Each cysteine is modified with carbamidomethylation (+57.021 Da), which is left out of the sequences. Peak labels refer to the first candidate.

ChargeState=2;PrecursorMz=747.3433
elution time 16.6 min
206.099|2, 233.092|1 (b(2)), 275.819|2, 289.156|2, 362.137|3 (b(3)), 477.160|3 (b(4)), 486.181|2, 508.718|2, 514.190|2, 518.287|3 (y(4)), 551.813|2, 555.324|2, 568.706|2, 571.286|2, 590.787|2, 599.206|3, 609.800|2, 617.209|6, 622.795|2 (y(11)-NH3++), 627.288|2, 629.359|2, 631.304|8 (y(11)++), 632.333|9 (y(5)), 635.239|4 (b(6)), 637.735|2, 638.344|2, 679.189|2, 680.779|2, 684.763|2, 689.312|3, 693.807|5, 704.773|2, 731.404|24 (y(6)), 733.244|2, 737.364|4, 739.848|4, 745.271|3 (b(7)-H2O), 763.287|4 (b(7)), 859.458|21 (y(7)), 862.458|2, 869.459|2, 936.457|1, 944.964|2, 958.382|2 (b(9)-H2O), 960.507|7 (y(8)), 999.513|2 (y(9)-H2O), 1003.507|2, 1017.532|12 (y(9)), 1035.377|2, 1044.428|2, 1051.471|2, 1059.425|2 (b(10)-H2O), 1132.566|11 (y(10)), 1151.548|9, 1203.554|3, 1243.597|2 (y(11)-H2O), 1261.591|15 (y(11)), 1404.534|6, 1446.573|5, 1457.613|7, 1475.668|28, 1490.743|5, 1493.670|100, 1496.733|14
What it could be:
1. TMEDGTQVNTLER (confident)
Modified residues: none | Elemental formula: C59H100N18O25S | Mass error: -7.2 ppm | Matched intensity: 36% | Bonds covered: 8 of 12 | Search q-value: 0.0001 | Source protein: Serine/threonine-protein phosphatase (PDIGIT_LOCUS2691, A0A9W4U607) | Location: 37-49 | Species: Periconia digitata | Measured neutral mass: 1492.672 Da | Cleavage: one end was not made by the enzyme | Residues the ladder does not order: T1-M2, T10-R13

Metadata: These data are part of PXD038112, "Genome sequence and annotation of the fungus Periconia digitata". The sample is from Periconia digitata. Sample conditions: strain: Y3 (CNCM I-4278); material: mycelium. The peptides come from proteins digested with trypsin. The mass spectrometer used for acquisition was timsTOF Pro.